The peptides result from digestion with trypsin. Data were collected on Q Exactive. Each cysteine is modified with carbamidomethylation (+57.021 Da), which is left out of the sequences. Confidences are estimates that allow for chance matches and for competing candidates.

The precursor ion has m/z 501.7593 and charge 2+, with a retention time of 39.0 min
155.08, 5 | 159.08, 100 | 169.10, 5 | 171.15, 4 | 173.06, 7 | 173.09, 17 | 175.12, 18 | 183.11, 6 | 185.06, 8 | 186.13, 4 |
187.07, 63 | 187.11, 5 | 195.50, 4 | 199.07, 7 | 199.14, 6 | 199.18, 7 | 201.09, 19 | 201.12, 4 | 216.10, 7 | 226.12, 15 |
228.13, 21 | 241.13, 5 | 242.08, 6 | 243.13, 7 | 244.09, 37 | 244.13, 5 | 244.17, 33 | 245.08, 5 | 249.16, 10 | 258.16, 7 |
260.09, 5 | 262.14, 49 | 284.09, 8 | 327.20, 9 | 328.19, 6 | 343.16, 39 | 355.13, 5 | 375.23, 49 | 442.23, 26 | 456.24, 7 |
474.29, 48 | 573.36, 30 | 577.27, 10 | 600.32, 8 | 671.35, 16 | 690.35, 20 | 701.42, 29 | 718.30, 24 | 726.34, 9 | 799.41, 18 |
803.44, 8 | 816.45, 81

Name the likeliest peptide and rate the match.
GEDGAVVLDK (firm, 99%)

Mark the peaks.
159.08 -> a(2), 171.15 -> internal VV-CO, 173.06 -> internal DG, 187.07 -> b(2), 199.14 -> internal VV, 228.13 -> internal GAV, 244.09 -> internal DGA, 244.13 -> y(2)-H2O, 245.08 -> internal ED, 262.14 -> y(2), 284.09 -> b(3)-H2O, 327.20 -> internal GAVV, 328.19 -> internal VLD, 343.16 -> internal DGAV, 375.23 -> y(3), 474.29 -> y(4), 573.36 -> y(5), 701.42 -> y(7), 799.41 -> y(8)-NH3, 816.45 -> y(8)

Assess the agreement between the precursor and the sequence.
The calculated m/z equals 501.7587; accordingly, the error equals +1.1 ppm.

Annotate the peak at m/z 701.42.
That's y(7) at m/z 701.42, in other words the last 7 residues (GAVVLDK), charge 1+.

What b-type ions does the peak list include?
b2.

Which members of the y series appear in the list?
y2, y3, y4, y5, y7 and y8.